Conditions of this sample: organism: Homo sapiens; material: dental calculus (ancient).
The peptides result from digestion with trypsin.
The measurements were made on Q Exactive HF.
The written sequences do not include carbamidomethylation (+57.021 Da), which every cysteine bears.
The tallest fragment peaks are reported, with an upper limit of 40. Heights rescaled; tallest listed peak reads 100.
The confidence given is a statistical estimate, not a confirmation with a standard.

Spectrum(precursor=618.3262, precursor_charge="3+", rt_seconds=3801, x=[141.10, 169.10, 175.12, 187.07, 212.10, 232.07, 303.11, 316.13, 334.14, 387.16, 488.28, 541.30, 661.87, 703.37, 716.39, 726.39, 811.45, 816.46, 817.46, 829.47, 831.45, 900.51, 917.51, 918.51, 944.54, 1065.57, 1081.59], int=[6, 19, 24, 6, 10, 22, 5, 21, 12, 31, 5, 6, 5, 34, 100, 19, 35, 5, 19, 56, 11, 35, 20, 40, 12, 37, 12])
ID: ACAVEGALHLEDILVSR
Estimated confidence: 99%
Calculated monoisotopic mass: 1851.9513 Da | Error: +3.0 ppm | Explained intensity: 25% | Cleavages seen: 8 of 16 | Observed mass: 1851.957 Da
Fragment ions: 175.12 = y1; 232.07 = b2; 303.11 = b3; 541.30 = y9(2+); 661.87 = y12(2+); 726.39 = y13(2+); 811.45 = y15(2+); 831.45 = y7; 944.54 = y8; 1081.59 = y9